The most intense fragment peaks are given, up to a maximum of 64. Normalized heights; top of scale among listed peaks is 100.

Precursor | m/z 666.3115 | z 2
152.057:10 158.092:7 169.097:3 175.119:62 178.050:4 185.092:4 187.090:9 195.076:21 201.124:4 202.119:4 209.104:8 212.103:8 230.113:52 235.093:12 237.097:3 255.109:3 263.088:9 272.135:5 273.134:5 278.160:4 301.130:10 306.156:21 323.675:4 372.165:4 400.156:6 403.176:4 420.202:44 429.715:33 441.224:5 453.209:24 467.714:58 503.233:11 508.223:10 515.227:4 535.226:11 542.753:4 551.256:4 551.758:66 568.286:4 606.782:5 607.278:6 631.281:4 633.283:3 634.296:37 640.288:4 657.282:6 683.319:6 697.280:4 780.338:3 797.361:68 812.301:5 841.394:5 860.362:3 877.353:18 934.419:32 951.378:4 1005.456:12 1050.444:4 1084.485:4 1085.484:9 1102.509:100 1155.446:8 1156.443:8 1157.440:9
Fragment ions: 175.119: y1, 420.202: y3, 535.226: y4, 634.296: y5, 797.361: y6, 934.419: y7, 467.714: y7(2+), 1005.456: y8, 503.233: y8(2+), 1102.509: y9, 551.758: y9(2+), 230.113: b2, 158.092: y1-17, 272.135: y2-17, 403.176: y3-17, 780.338: y6-17, 1085.484: y9-17, 542.753: y9-18(2+), 606.782: y10-18(2+), 607.278: y10-17(2+), 212.103: b2-18, 202.119: a2, 169.097: int(PA), 209.104: int(AH), 273.134: int(HY-28), 301.130: int(HY), 306.156: int(PAH), 372.165: int(AHY), 515.227: int(HYVD), 568.286: int(PAHYV), 683.319: int(PAHYVD)
Proposed peptide: TQPAHYVDMNR
Reliability: confident
Not ruled out: none in contention
PTMs: none | Formula: C56H86N18O18S | Bond coverage: 8 of 10 | Protein match: L-ornithine N(alpha)-acyltransferase (SPO1980, Q5LRZ0) | Organism: Ruegeria pomeroyi | Observed mass: 1330.608 Da

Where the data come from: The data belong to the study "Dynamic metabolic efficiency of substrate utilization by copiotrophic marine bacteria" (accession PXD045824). The study's record names Alteromonas macleodii and Ruegeria pomeroyi DSS-3. Conditions of this sample: strain: DSS-3; material: cells; medium: glucose + acetate. For digestion, trypsin was used. Tandem mass spectra were obtained on Orbitrap Fusion.